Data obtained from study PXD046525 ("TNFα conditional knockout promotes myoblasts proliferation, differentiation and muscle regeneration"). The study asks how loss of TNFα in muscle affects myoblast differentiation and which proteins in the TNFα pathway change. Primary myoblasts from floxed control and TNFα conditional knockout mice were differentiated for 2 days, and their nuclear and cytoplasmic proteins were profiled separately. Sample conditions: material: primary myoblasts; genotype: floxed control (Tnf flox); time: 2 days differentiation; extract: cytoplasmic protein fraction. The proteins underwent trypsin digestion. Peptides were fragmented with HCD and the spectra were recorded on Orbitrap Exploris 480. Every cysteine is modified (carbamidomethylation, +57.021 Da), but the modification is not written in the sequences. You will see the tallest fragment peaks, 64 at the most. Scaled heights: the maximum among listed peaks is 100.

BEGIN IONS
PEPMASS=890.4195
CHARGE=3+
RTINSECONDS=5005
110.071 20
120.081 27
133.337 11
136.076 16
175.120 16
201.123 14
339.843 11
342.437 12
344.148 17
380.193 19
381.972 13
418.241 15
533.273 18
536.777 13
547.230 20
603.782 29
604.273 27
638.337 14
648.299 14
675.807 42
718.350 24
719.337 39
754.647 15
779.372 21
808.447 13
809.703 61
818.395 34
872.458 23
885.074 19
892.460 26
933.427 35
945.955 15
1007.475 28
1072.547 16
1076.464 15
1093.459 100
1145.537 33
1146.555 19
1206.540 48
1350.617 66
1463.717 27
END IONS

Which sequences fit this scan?
LEHGDGGILDLDDILCDVADDKDR
ID confidence: 0.99

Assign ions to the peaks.
110.071 [immonium H]; 175.120 [y1]; 344.148 [internal DLD]; 380.193 [b3]; 418.241 [y3]; 533.273 [y4]; 547.230 [y9^2]; 603.782 [y10^2]; 648.299 [y5]; 675.807 [b13^2]; 719.337 [y6]; 779.372 [b8]; 818.395 [y7]; 892.460 [b9]; 933.427 [y8]; 945.955 [y16^2]; 1007.475 [b10]; 1093.459 [y9]; 1145.537 [y21^2]; 1206.540 [y10]; 1350.617 [b13]; 1463.717 [b14]